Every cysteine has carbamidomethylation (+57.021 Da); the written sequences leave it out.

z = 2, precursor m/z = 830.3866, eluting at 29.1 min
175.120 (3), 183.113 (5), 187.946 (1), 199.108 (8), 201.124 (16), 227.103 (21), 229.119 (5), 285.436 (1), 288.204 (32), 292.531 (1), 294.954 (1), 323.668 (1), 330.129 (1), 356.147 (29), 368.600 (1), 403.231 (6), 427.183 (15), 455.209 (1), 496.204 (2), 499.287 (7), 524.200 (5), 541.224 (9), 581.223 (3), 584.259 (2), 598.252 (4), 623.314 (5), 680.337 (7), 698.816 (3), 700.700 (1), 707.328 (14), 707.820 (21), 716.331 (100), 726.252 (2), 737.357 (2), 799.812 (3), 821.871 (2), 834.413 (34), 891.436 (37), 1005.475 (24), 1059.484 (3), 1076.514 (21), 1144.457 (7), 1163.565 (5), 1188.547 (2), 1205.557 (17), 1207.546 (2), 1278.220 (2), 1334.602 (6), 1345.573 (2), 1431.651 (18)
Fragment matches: y_1 (175.120); int PE-CO (199.108); a_2 (201.124); int PE (227.103); b_2 (229.119); y_2 (288.204); int EEA (330.129); int PEE (356.147); y_3 (403.231); int PEEA (427.183); int PEEAN (541.224); b_5 (584.259); int PEEANG (598.252); y_5 (623.314); y_6 (680.337); y_14-H2O^2 (707.328); y_14-NH3^2 (707.820); y_14^2 (716.331); y_7 (737.357); precursor-NH3^2 (821.871); y_8 (834.413); y_9 (891.436); y_10 (1005.475); y_11-NH3 (1059.484); y_11 (1076.514); y_12 (1205.557); y_13 (1334.602); y_14 (1431.651)
Best match: EVPEEANGPGGGYDLR
Chance of being right: 0.99
Modified residues: none
Share of listed intensity explained: 89%
Protein's organism: Homo sapiens

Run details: The sample derives from Homo sapiens. Fragmentation = HCD.